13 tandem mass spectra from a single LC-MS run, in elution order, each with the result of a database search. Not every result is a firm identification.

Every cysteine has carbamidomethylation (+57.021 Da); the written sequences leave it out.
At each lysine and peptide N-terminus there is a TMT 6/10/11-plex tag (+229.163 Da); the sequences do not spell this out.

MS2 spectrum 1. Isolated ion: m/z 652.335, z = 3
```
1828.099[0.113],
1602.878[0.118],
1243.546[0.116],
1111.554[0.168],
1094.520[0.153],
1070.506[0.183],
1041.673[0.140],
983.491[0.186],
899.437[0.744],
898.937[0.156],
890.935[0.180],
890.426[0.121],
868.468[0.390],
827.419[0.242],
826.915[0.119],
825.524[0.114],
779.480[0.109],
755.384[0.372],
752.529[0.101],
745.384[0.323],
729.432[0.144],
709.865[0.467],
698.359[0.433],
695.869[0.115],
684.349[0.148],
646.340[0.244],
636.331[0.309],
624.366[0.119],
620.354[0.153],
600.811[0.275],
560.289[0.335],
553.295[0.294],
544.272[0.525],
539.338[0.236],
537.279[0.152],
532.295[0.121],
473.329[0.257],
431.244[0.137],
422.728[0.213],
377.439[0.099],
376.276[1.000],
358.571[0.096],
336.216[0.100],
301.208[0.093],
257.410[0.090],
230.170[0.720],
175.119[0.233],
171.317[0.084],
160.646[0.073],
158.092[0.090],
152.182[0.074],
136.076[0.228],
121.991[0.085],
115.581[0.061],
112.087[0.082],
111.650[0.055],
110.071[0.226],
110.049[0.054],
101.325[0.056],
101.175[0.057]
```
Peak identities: 175.119 y1; 537.279 y4; 684.349 y5; 755.384 y6; 868.468 y7; 983.491 y8; 1111.554 y9; 698.359 y11(2+); 431.244 b2; 560.289 b3; 422.728 b5(2+); 544.272 b7(2+); 600.811 b8(2+); 636.331 b9(2+); 709.865 b10(2+); 745.384 b11(2+); 826.915 b12(2+); 158.092 y1-NH3; 1094.520 y9-NH3; 827.419 b5-NH3; 1070.506 b7-NH3; 532.295 a3; 112.087 R-NH3 immonium; 136.076 Y immonium; 230.170 whole tag
Sequence: SNEQRQDIAFAYQR
Assignment confidence: 99%
Calculated mass: 1953.9860 Da; Backbone bonds with an ion: 11 of 13

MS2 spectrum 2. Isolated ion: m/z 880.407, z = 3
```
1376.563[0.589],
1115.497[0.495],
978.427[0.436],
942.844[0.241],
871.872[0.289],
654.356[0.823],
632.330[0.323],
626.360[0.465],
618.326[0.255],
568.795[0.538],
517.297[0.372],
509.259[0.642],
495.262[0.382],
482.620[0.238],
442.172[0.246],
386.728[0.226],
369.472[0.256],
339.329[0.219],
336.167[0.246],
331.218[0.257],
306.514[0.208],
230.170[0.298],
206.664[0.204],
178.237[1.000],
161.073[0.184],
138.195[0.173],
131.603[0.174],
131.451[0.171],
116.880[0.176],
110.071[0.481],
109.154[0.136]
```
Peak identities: 978.427 y8; 1115.497 y9; 1376.563 y11; 331.218 b1; 517.297 b2; 654.356 b3; 509.259 b6(2+); 632.330 b8(2+); 871.872 y14-NH3(2+); 626.360 a3; 110.071 H immonium; 230.170 whole tag
Sequence: TWHPEHFVCTHCQEEIGSR
Assignment confidence: 90%
Calculated mass: 2638.2008 Da; Backbone bonds with an ion: 7 of 18

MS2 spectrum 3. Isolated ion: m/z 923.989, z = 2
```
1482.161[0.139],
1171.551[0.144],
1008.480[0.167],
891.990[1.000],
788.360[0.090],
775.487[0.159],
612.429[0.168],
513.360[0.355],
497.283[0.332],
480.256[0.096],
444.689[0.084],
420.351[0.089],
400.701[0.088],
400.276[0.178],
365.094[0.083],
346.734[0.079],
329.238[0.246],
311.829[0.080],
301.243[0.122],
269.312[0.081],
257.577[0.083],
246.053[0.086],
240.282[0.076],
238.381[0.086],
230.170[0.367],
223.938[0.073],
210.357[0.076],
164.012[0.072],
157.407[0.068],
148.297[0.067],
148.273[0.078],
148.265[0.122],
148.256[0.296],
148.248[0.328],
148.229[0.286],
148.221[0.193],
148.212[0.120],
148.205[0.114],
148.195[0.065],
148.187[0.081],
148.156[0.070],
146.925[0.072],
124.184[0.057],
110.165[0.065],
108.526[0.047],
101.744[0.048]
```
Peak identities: 497.283 y5; 329.238 b1; 400.276 b2; 513.360 b3; 612.429 b4; 775.487 b5; 480.256 y5-NH3; 1008.480 y10-CH4SO; 1171.551 y11-CH4SO; 301.243 a1; 891.990 precursor-CH4SO(2+); 230.170 whole tag
Sequence: VALVYGQM[+15.9949]NEPPGAR
Assignment confidence: 90%
Calculated mass: 1845.9610 Da; Backbone bonds with an ion: 6 of 14

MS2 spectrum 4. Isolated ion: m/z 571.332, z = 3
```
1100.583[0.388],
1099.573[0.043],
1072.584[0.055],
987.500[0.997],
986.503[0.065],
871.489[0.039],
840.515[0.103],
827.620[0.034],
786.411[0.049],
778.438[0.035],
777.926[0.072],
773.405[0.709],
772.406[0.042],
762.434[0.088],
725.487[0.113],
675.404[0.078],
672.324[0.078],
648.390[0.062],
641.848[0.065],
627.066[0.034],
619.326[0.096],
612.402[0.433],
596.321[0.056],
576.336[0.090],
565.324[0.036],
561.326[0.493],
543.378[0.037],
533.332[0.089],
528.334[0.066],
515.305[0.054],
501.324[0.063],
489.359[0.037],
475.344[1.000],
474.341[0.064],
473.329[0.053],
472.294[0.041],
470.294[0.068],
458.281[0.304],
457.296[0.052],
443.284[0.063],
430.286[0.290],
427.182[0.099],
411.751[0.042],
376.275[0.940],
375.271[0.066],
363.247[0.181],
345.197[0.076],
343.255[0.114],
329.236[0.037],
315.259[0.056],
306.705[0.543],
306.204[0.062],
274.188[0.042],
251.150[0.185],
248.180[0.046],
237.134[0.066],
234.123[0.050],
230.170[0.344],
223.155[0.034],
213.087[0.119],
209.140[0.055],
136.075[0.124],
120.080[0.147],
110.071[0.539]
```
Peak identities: 376.275 y1; 475.344 y2; 612.402 y3; 306.705 y3(2+); 725.487 y4; 363.247 y4(2+); 840.515 y5; 470.294 y6(2+); 576.336 y8(2+); 641.848 y9(2+); 343.255 b1; 430.286 b2; 561.326 b3; 773.405 b5; 987.500 b7; 1100.583 b8; 619.326 b9(2+); 411.751 y5-H2O(2+); 315.259 a1; 533.332 a3; 1072.584 a8; 565.324 precursor-H2O(3+); 209.140 internal HV-CO; 213.087 internal PD; 223.155 internal LH-CO; 237.134 internal HV; 251.150 internal LH; 427.182 internal PDVD; 110.071 H immonium; 230.170 whole tag
Sequence: ISMPDVDLHVK
Assignment confidence: 99%
Calculated mass: 1710.9744 Da; Backbone bonds with an ion: 9 of 10

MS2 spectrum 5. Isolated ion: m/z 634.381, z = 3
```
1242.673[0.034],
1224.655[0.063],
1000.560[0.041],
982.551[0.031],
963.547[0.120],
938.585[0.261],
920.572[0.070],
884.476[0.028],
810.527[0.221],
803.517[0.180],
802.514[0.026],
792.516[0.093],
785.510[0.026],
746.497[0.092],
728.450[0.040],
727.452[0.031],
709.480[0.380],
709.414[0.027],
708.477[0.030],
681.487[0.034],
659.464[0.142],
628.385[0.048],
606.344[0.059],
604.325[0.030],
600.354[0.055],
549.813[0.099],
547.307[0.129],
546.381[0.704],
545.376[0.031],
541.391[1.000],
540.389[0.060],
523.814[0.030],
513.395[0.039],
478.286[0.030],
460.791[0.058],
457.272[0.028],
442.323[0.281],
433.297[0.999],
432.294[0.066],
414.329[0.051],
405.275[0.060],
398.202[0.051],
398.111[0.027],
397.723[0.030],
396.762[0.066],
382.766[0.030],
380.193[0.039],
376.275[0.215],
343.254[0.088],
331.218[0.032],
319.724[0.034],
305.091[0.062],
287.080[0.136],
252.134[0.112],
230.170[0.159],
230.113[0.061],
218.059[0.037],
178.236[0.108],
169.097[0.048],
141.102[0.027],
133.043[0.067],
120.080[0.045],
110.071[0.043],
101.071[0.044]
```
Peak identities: 376.275 y1; 433.297 y2; 546.381 y3; 659.464 y4; 746.497 y5; 803.517 y6; 963.547 y7; 343.254 b1; 442.323 b2; 541.391 b3; 709.480 b5; 810.527 b6; 938.585 b7; 1242.673 b10; 785.510 y6-H2O; 792.516 b6-H2O; 920.572 b7-H2O; 1224.655 b10-H2O; 414.329 a2; 513.395 a3; 681.487 a5; 141.102 internal PA-CO; 169.097 internal PA; 218.059 internal CG; 230.113 internal TQ; 287.080 internal CGS-H2O; 305.091 internal CGS; 398.202 internal PATQ; 101.071 Q immonium; 133.043 C(cam) immonium; 230.170 whole tag
Sequence: LVVPATQCGSLIGK
Assignment confidence: 99%
Calculated mass: 1900.1221 Da; Backbone bonds with an ion: 12 of 13

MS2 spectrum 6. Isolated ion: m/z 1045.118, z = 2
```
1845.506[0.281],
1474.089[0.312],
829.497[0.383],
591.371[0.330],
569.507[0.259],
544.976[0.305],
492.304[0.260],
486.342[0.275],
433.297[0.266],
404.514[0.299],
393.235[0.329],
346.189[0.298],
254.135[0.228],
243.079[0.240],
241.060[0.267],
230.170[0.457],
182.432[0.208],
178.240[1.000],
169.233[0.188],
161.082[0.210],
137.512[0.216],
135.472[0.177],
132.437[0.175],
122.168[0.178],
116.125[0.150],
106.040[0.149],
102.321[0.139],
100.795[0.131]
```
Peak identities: 433.297 y2; 829.497 y6; 393.235 b1; 492.304 b2; 591.371 b3; 230.170 whole tag
Sequence: YVVVTGITPTPLGEGK
Assignment confidence: 90%
Calculated mass: 2088.2236 Da; Backbone bonds with an ion: 5 of 15

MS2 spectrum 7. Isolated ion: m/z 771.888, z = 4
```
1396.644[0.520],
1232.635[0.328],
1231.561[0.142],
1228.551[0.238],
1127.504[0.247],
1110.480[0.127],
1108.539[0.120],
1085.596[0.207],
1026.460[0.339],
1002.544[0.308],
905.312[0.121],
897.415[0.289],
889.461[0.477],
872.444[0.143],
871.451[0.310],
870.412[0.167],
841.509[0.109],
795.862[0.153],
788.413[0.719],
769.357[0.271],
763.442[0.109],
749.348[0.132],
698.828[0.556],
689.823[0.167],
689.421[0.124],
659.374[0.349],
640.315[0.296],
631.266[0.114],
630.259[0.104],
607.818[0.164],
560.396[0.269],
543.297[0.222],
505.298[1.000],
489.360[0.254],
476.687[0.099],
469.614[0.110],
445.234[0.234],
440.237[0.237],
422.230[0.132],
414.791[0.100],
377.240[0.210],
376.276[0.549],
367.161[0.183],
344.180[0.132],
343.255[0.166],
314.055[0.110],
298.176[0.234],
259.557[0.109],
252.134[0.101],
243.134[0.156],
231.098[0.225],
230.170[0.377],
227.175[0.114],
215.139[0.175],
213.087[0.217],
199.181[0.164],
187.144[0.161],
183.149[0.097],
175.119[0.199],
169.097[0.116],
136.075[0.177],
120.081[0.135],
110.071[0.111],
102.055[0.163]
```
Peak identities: 175.119 y1; 440.237 y3; 640.315 y5; 769.357 y6; 897.415 y7; 1026.460 y8; 1127.504 y9; 1228.551 y10; 1396.644 y12; 698.828 y12(2+); 749.348 y13(2+); 870.412 y15(2+); 377.240 b1; 505.298 b2; 659.374 b4; 788.413 b5; 889.461 b6; 1002.544 b7; 1232.635 b9; 1110.480 y9-NH3; 689.823 y12-H2O(2+); 871.451 b6-H2O; 169.097 internal PA; 187.144 internal TL-CO; 199.181 internal IL-CO; 213.087 internal ET-H2O; 215.139 internal TL; 227.175 internal IL; 231.098 internal ET; 243.134 internal EI; 344.180 internal ETL; 102.055 E immonium; 110.071 H immonium; 120.081 F immonium; 230.170 whole tag
Sequence: FQPGETLTEILETPATTEQEAEHQR
Assignment confidence: 99%
Calculated mass: 3083.5250 Da; Backbone bonds with an ion: 18 of 24

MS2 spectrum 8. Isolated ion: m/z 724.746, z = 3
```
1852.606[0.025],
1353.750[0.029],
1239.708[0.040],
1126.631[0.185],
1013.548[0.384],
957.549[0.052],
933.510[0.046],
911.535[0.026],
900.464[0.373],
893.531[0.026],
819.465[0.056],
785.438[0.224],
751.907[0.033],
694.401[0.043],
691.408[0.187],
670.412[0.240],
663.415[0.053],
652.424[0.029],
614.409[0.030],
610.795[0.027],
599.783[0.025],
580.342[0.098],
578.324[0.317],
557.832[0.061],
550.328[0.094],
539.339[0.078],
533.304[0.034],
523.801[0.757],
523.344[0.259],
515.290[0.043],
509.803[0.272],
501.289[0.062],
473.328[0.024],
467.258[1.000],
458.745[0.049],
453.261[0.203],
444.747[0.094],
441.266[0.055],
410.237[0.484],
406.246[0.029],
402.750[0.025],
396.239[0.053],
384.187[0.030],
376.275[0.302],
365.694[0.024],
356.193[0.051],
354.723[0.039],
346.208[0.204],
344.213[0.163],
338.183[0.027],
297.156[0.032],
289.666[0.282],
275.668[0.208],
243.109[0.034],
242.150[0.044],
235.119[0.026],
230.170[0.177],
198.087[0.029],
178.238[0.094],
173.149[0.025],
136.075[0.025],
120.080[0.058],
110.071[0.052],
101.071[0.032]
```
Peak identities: 376.275 y1; 523.344 y2; 670.412 y3; 785.438 y4; 900.464 y5; 1013.548 y6; 1126.631 y7; 1239.708 y8; 1353.750 y9; 344.213 b1; 441.266 b2; 578.324 b3; 289.666 b3(2+); 691.408 b4; 346.208 b4(2+); 819.465 b5; 410.237 b5(2+); 933.510 b6; 467.258 b6(2+); 523.801 b7(2+); 580.342 b8(2+); 694.401 b10(2+); 751.907 b11(2+); 458.745 b6-NH3(2+); 515.290 b7-NH3(2+); 550.328 a3; 663.415 a4; 235.119 internal PH; 242.150 internal LQ; 243.109 internal QN; 356.193 internal LQN; 101.071 Q immonium; 110.071 H immonium; 120.080 F immonium; 230.170 whole tag
Sequence: NPHLQNLLLDDFFK
Assignment confidence: 99%
Calculated mass: 2171.2145 Da; Backbone bonds with an ion: 13 of 13

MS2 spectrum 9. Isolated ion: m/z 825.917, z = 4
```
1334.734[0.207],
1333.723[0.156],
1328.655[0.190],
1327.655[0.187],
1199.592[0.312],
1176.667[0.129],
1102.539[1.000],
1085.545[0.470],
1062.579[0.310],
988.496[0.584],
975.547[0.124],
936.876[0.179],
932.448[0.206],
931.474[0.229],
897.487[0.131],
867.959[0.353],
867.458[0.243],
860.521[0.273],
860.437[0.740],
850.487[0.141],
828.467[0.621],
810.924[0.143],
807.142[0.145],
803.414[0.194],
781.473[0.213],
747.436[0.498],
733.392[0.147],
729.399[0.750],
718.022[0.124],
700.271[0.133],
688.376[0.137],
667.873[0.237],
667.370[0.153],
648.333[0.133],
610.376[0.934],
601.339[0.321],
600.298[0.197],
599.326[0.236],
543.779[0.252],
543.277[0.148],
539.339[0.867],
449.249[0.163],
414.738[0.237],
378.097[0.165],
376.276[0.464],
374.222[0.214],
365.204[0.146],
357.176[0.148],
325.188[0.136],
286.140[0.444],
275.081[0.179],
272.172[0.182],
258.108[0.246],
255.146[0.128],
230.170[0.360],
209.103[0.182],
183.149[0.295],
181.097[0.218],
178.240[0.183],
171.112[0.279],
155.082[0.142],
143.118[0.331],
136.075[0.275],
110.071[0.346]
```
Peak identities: 272.172 y2; 599.326 y6; 803.414 y8; 860.437 y9; 931.474 y10; 1085.545 y12; 543.277 y12(2+); 600.298 y14(2+); 1327.655 y16; 601.339 b3; 729.399 b4; 828.467 b5; 988.496 b6; 1102.539 b7; 1199.592 b8; 255.146 y2-NH3; 325.188 internal NPI; 357.176 internal EQV; 136.075 Y immonium; 230.170 whole tag; 1328.655 y16 isotope
Sequence: ELEQVCNPIISGLYQGAGGPGAGGFGAQAPR
Assignment confidence: 90%
Calculated mass: 3299.6560 Da; Backbone bonds with an ion: 14 of 30

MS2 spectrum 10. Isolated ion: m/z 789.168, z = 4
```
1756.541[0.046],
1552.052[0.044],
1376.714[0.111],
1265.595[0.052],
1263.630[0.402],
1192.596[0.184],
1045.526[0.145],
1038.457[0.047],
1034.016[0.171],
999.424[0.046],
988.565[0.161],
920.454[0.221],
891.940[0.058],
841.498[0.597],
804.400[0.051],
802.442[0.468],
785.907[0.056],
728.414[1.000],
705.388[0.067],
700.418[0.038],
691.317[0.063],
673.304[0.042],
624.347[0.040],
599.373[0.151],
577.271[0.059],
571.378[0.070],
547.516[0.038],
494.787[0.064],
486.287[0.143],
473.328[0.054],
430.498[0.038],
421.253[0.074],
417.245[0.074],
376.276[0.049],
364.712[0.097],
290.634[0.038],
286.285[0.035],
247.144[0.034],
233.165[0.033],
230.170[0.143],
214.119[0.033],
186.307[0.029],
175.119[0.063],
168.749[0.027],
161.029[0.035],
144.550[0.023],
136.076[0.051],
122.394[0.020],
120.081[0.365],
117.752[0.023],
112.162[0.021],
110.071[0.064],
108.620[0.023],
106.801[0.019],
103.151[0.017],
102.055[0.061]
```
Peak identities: 175.119 y1; 705.388 y7; 802.442 y8; 1045.526 y10; 1192.596 y11; 1263.630 y12; 1376.714 y13; 785.907 y15(2+); 891.940 y17(2+); 920.454 y18(2+); 1034.016 y21(2+); 486.287 b4; 599.373 b5; 728.414 b6; 841.498 b7; 988.565 b8; 571.378 a5; 700.418 a6; 214.119 internal VGG; 247.144 internal FV; 102.055 E immonium; 110.071 H immonium; 120.081 F immonium; 230.170 whole tag
Sequence: AAGGIELFVGGIGPDGHIAFNEPGSSLVSR
Assignment confidence: 99%
Calculated mass: 3152.6458 Da; Backbone bonds with an ion: 16 of 29

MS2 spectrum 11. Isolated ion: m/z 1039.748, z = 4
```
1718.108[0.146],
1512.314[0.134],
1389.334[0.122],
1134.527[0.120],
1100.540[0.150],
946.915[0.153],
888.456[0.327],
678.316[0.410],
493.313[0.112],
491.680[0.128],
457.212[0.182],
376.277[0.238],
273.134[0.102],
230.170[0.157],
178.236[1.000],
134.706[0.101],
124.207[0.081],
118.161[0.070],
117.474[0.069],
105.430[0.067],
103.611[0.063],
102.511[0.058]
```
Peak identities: 376.277 y1; 678.316 b4; 888.456 b6; 1134.527 b8; 457.212 internal PLMD; 230.170 whole tag
Sequence: MGEMPLMDSILCDGLTDAFHNYHM[+15.9949]GITAENVAK
Assignment confidence: 55%
Runners-up: MGEMPLM[+15.9949]DSILCDGLTDAFHNYHMGITAENVAK, 5%
Positional isomers that this scan does not fully resolve.

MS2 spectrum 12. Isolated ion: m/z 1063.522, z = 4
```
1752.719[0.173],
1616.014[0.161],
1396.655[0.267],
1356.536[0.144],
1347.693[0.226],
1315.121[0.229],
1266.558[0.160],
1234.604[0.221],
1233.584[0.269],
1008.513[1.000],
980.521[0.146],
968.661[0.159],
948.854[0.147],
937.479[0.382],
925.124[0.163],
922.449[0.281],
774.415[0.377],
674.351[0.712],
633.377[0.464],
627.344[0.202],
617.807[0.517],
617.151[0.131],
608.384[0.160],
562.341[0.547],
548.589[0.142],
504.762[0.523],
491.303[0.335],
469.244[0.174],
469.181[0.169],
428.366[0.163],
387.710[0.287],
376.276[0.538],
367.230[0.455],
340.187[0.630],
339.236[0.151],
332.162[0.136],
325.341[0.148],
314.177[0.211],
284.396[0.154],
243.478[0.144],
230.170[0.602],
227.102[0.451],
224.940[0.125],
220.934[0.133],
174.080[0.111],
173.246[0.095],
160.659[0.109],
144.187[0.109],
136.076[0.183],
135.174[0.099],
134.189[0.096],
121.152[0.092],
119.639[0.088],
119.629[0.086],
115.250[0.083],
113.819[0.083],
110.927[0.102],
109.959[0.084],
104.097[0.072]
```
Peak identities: 376.276 y1; 491.303 y2; 562.341 y3; 633.377 y4; 922.449 y6; 367.230 b1; 627.344 b3; 314.177 b3(2+); 774.415 b4; 387.710 b4(2+); 937.479 b5; 469.244 b5(2+); 1008.513 b6; 504.762 b6(2+); 1234.604 b8; 617.807 b8(2+); 1347.693 b9; 674.351 b9(2+); 339.236 a1; 980.521 a6; 227.102 internal PE; 332.162 internal YAP; 340.187 internal PEL; 136.076 Y immonium; 230.170 whole tag
Sequence: HPYFYAPELLYYAEEYKGVFTECCEAADK
Assignment confidence: 90%
Calculated mass: 4250.0625 Da; Backbone bonds with an ion: 12 of 28

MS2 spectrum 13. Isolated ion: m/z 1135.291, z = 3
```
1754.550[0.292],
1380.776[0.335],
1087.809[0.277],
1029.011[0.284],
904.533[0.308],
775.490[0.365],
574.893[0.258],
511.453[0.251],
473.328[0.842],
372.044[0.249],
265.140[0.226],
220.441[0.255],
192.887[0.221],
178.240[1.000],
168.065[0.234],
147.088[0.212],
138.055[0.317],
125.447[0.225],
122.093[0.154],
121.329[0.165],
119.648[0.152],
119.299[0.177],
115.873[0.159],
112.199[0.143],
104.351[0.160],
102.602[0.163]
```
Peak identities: 473.328 y2; 1380.776 y11; 775.490 b5; 904.533 b6
Sequence: LFTLAESLGGYESLAELPAIMTHASVPK
Assignment confidence: 60%

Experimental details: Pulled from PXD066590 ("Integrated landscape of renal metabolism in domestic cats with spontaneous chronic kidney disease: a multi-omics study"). In terms of species, the sample is from Felis catus. The sample: material: kidney medulla. Cleavage enzyme: trypsin. Tandem mass spectra were obtained on Orbitrap Fusion Lumos.